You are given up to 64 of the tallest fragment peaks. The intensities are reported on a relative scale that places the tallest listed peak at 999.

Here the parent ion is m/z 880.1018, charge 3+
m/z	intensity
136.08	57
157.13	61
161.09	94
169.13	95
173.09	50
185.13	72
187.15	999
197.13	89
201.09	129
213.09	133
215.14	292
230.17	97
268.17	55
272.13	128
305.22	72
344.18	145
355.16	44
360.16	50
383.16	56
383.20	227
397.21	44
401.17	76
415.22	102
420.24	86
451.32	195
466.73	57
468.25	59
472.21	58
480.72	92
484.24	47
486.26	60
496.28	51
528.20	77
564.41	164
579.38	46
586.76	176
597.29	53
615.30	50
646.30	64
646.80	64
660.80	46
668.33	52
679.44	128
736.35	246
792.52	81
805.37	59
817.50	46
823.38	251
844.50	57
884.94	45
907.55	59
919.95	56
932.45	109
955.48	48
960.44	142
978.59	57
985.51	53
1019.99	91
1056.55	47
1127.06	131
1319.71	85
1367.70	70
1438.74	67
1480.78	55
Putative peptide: [TMTpro]-DGSGDSHPDFPEDADIDLK[TMTpro]
P(correct): 99%
Also possible: -
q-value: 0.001; From protein: Peptidyl-prolyl cis-trans isomerase D (Ppid, Q9CR16); Protein positions: 196-214; Neutral mass: 2637.284 Da
Peak identities: 823.38 is b6+; 736.35 is b5+; 451.32 is y1+; 586.76 is b9++; 564.41 is y2+; 960.44 is b7+; 679.44 is y3+; 932.45 is a7+; 480.72 is b7++; 420.24 is b1+; 1319.71 is y9+; 792.52 is y4+; 528.20 is int PEDAD; 305.22 is tag ion; 805.37 is b6-H2O+; 907.55 is y5+; 978.59 is y6+; 360.16 is int PDF

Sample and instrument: The sample material stems from Mus musculus. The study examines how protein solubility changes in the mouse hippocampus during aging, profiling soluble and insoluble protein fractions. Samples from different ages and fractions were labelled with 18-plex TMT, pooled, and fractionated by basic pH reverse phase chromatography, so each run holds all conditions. Sample details: run type: fraction series; material: hippocampus; fraction: 20. The protease here was trypsin. Recorded with HCD fragmentation (instrument: Orbitrap Exploris 480).